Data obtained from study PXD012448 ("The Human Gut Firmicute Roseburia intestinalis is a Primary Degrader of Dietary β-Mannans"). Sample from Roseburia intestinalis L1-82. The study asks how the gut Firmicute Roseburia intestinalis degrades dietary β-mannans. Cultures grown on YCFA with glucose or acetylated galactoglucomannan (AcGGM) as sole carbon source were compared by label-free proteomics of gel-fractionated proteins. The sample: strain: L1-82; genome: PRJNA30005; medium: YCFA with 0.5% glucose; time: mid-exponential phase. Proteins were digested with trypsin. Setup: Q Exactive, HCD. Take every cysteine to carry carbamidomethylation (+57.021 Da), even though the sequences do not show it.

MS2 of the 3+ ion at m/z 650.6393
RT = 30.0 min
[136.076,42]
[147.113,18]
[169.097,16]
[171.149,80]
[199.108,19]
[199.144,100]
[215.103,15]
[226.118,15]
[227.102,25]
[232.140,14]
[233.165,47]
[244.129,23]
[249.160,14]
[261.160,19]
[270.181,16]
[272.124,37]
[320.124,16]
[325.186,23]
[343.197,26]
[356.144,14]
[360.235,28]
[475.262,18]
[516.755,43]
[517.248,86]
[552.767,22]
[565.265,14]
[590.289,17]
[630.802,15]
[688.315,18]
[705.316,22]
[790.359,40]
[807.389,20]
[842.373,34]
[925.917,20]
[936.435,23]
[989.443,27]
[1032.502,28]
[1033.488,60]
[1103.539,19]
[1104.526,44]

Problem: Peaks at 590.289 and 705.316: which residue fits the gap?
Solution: It works out to 115.027, which fits aspartate (D) (residue mass 115.027).

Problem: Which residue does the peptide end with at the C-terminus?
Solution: Lysine [K].

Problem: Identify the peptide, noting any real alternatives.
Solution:
* VN[Deamidated]GVGFDASLFHDDDGRK - 99%

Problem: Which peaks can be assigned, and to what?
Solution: 147.113 -> y1 | 360.235 -> y3 | 475.262 -> y4 | 590.289 -> y5 | 705.316 -> y6 | 842.373 -> y7 | 989.443 -> y8 | 630.802 -> y11 2+ | 688.315 -> y12 2+ | 790.359 -> y14 2+ | 925.917 -> y17 2+ | 215.103 -> b2 | 272.124 -> b3 | 244.129 -> a3 | 320.124 -> internal GFD

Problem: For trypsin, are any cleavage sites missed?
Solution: Yes; the enzyme missed 1, after R17.